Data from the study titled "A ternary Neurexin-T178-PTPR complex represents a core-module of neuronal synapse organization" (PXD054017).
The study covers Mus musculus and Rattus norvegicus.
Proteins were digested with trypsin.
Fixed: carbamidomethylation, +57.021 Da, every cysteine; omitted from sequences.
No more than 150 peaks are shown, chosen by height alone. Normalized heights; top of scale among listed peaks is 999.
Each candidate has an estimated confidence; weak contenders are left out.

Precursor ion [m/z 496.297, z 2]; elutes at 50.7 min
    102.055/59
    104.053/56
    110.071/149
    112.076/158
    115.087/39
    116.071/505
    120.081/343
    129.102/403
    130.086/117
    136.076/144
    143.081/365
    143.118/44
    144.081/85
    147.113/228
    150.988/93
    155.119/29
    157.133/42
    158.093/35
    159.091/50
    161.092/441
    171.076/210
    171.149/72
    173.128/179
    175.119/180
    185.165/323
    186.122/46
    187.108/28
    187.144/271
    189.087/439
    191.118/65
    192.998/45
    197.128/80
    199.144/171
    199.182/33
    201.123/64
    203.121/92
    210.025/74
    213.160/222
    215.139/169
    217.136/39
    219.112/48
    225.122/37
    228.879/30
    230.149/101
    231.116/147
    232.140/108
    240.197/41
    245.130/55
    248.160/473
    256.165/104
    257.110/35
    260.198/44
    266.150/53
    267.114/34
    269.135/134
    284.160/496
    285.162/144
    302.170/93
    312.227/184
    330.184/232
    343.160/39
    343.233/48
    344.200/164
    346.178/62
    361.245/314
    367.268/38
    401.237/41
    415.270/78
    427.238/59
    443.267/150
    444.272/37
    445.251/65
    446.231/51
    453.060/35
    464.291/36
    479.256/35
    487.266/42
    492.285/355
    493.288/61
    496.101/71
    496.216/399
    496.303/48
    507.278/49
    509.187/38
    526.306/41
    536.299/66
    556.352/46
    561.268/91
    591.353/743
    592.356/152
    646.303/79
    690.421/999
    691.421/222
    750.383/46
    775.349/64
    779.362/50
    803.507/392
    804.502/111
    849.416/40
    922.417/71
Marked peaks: 147.113 is y1 +K; 248.160 is y2 +T; 361.245 is y3 +L; 492.285 is y4 +M; 591.353 is y5 +V; 690.421 is y6 +V; 803.507 is y7 +I; 189.087 is b2 +ST; 302.170 is b3 +I; 401.237 is b4 +V; 129.102 is y1-H2O; 130.086 is y1-NH3; 230.149 is y2-H2O; 343.233 is y3-H2O; 171.076 is b2-H2O; 284.160 is b3-H2O; 161.092 is a2; 171.149 is int VV-CO; 185.165 is int IV-CO; 187.144 is int TI-CO; 197.128 is int TI-H2O; 199.144 is int VV; 203.121 is int VM-CO; 213.160 is int IV; 215.139 is int TI; 217.136 is int ML-CO; 231.116 is int VM; 245.130 is int ML; 312.227 is int IVV; 330.184 is int VVM; 344.200 is int VML; 346.178 is int MLT; 443.267 is int IVVM; 104.053 is imm. M; 285.162 is b3-H2O+i; 444.272 is int IVVM+i; 493.288 is y4+i; 592.356 is y5+i; 691.421 is y6+i
Candidate: STIVVMLTK (confidence 99%)
Formula: C44H82N10O13S | Monoisotopic mass: 990.5784 Da | Matched intensity: 63% | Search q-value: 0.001 | Precursor neutral mass: 990.579 Da | Stretches of unproven order: S1-T2